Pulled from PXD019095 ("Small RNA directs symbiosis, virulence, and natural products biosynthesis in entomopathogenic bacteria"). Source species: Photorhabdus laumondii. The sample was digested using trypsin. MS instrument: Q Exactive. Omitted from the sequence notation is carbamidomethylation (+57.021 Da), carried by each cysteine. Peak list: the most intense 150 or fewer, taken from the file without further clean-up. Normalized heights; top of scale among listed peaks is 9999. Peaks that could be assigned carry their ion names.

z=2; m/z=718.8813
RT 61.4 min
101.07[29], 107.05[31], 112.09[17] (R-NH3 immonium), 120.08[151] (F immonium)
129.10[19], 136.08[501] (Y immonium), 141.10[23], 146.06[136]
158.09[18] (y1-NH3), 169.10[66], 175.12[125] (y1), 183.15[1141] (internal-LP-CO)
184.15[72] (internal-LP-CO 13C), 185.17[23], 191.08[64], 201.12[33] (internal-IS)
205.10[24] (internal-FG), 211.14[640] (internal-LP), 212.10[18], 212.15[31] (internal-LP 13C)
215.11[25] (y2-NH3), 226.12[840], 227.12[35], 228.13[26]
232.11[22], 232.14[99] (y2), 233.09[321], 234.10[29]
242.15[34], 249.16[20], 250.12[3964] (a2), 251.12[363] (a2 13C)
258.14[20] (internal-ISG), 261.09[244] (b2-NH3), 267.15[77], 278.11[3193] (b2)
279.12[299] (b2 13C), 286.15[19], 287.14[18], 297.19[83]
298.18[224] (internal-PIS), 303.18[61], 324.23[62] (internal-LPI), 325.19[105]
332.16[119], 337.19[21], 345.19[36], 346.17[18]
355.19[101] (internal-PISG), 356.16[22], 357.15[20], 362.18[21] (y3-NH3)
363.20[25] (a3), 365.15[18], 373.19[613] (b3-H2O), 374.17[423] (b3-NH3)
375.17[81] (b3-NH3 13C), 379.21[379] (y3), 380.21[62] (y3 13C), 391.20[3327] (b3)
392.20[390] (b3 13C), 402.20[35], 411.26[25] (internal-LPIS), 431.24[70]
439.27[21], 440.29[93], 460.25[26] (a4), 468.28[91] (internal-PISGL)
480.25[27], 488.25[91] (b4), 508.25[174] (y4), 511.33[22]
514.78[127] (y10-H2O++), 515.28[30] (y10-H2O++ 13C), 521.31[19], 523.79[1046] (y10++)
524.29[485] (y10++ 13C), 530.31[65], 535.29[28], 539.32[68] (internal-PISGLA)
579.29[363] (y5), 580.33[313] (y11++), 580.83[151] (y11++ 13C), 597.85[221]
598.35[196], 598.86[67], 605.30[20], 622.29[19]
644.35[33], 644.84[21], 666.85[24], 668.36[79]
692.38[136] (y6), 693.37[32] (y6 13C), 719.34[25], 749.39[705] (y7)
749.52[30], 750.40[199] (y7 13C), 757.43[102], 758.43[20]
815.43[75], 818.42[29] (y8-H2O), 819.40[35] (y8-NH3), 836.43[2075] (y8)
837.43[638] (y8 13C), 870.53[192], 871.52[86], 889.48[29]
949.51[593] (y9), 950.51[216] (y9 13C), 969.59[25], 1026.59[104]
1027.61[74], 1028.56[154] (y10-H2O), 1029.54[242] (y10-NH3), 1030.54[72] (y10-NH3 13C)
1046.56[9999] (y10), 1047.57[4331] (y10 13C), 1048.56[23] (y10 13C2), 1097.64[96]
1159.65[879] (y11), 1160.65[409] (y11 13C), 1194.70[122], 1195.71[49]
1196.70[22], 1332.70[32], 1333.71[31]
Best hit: NYLPISGLAEFGR
Reliability: 99%
Mods: none; Molecular formula: C66H101N17O19; Precursor error: +1.4 ppm; Intensity explained: 90%; Backbone bonds with an ion: 11 of 12; Protein match: Aminotransferase (GPY51_00350, A0A6L9JIC2); Taxon: Photorhabdus laumondii; Measured neutral mass: 1435.748 Da; Order not shown by the fragments: N1-Y2
Another precursor seems to contribute: AGLPAGVLNLVQGAR/2 at m/z 718.42, with b3 242.15, y3 303.18, y4 431.24, y5 530.31, y7 757.43, y8 870.53, y9 969.59, y11 1097.64, y12 1194.70